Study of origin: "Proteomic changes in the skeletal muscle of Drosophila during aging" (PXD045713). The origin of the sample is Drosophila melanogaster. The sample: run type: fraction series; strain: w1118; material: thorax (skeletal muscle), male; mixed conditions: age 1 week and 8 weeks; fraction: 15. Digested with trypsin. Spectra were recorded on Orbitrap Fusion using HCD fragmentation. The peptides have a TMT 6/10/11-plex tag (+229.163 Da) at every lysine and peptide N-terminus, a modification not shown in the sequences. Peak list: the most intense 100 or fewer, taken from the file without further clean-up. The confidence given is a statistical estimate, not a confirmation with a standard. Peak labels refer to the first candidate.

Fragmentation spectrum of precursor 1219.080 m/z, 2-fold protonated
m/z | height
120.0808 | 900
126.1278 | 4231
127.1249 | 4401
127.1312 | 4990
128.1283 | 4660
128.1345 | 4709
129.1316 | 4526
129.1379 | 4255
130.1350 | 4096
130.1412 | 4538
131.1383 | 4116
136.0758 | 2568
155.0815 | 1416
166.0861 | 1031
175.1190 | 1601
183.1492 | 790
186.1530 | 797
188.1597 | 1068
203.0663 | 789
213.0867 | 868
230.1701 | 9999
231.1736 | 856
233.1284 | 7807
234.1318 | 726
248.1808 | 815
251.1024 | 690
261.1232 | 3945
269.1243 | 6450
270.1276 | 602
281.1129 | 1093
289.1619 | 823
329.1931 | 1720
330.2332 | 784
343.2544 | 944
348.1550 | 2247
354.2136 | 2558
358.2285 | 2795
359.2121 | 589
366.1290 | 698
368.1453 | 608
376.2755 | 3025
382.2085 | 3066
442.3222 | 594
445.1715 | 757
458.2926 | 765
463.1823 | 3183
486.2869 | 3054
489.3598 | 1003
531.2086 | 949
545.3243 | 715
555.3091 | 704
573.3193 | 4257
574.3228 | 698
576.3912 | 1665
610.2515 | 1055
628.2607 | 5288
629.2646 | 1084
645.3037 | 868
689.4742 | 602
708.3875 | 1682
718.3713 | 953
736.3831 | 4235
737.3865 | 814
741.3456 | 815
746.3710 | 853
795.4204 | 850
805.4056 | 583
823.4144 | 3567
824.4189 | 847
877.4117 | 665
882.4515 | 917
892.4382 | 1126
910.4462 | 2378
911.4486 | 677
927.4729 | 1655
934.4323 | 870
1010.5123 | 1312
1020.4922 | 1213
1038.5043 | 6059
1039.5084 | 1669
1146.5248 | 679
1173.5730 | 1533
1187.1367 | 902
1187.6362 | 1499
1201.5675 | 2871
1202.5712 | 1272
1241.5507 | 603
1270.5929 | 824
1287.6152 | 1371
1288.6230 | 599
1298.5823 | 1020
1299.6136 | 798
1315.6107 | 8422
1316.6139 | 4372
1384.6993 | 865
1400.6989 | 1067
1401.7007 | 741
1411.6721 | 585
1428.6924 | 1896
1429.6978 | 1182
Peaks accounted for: 120.08 imm. F, 126.13 reporter, 127.12 reporter, 127.13 reporter, 128.13 reporter, 128.13 reporter, 129.13 reporter, 129.14 reporter, 130.14 reporter, 130.14 reporter, 131.14 reporter, 136.08 imm. Y, 155.08 int PG, 166.09 y1, 203.07 int SD, 230.17 cleaved tag, 231.17 cleaved tag+i, 233.13 int PY-CO, 234.13 int PY-CO+i, 251.10 int SY, 261.12 int PY, 269.12 int PGN, 270.13 int PGN+i, 281.11 y2, 330.23 a1, 348.16 int PYS, 358.23 b1, 366.13 int YSD, 368.15 y3, 382.21 int NLPG, 458.29 a2, 463.18 int PYSD, 486.29 b2, 531.21 y4, 545.32 a3, 555.31 b3-H2O, 573.32 b3, 574.32 b3+i, 610.25 y5-H2O, 628.26 y5, 629.26 y5+i, 708.39 a4, 718.37 b4-H2O, 736.38 b4, 737.39 b4+i, 741.35 y6, 795.42 a5, 805.41 b5-H2O, 823.41 b5, 824.42 b5+i, 882.45 a6, 892.44 b6-H2O, 910.45 b6, 911.45 b6+i, 1010.51 a7, 1020.49 b7-H2O, 1038.50 b7, 1039.51 b7+i, 1173.57 a8, 1201.57 b8, 1202.57 b8+i, 1287.62 a9, 1288.62 a9+i, 1298.58 b9-NH3, 1315.61 b9, 1316.61 b9+i, 1400.70 a10, 1401.70 a10+i, 1411.67 b10-NH3, 1428.69 b10, 1429.70 b10+i
Assignment: QQSYSSQYNLPGNLPYSDF
Chance of being right: 99%
Chemical formula: C107[13C]4H158N25[15N]O36
Intensity explained: 85%
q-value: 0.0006
Order not shown by the fragments: P11-N13